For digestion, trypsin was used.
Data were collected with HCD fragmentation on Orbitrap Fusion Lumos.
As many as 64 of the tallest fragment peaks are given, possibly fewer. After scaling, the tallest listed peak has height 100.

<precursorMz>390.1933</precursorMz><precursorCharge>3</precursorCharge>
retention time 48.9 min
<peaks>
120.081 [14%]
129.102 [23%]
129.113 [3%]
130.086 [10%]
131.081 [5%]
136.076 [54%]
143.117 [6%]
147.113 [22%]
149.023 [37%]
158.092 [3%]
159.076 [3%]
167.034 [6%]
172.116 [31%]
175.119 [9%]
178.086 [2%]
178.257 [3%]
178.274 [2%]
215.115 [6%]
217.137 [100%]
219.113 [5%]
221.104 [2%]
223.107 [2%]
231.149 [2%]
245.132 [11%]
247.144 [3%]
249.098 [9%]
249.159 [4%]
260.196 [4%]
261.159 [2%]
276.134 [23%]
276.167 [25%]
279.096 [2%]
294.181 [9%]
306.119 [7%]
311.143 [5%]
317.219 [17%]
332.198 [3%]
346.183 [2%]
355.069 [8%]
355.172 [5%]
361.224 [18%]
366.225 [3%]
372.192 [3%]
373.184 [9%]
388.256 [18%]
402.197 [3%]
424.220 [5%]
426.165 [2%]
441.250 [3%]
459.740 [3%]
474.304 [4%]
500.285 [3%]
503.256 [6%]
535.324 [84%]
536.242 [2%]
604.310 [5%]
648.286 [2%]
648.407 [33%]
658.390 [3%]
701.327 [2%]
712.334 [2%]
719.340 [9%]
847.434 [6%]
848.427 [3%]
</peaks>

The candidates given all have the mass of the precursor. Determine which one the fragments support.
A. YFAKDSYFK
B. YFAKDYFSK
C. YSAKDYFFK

Choose C, YSAKDYFFK. The matched b and y ions number 5 for A, 3 for B and 9 for C.

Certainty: 0.99
What each peak is: 136.076 imm(Y) | 129.102 y1-H2O | 147.113 y1 | 120.081 imm(F) | 130.086 y1-NH3 | 719.340 y5 | 294.181 y2 | 503.256 y8++ | 847.434 y6 | 604.310 y4 | 424.220 y6++ | 459.740 y7++ | 402.197 SAKD internal | 441.250 y3 | 223.107 a2 | 426.165 DYF internal | 701.327 y5-H2O
Another precursor seems to contribute: MIFAGIK, charge 2, m/z 390.23; its peaks: 245.132 b2 | 260.196 y2 | 317.219 y3 | 388.256 y4 | 535.324 y5 | 648.407 y6